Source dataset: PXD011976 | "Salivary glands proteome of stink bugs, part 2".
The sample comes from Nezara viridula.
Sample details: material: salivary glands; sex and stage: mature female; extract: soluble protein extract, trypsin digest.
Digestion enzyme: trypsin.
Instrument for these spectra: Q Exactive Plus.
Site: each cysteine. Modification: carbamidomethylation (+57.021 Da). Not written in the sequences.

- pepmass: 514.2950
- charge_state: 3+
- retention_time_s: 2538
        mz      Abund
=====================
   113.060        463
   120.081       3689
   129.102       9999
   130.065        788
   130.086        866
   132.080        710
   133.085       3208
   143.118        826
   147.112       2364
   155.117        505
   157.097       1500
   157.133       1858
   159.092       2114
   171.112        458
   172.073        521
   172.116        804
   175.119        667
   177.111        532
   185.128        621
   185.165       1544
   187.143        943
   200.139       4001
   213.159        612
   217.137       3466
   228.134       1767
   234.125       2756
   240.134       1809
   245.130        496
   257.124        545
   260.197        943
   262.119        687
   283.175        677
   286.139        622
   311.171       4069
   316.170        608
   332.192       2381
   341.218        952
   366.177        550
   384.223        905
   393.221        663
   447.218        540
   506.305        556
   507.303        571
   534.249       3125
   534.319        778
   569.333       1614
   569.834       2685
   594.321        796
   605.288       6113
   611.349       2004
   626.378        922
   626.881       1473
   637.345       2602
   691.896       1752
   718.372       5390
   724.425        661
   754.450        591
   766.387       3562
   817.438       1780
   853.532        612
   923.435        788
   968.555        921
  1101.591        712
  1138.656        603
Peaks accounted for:
y(1) +K 147.112
y(3) +GQ 332.192
y(4) +D 447.218
y(5) +S 534.249
y(6) +A 605.288
y(7) +L 718.372
y(8) +V 817.438
y(11) +NGL 1101.591
b(2) +NL 228.134
b(3) +I 341.218
b(6) +VNG 611.349
b(7) +L 724.425
y(1)-18 129.102
y(1)-17 130.086
b(6)-17 594.321
a(2) 200.139
internal IVNG 384.223
Candidate peptides:
* NLIVNGLVLASDGQK: 99%
Mods: none | Elemental formula: C67H117N19O22 | Precursor mass error: +0.7 ppm | Cleavages seen: 11 of 14 | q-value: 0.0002 | Neutral mass: 1539.863 Da | Order taken from the database: N1-L2, N5-G6, G13-Q14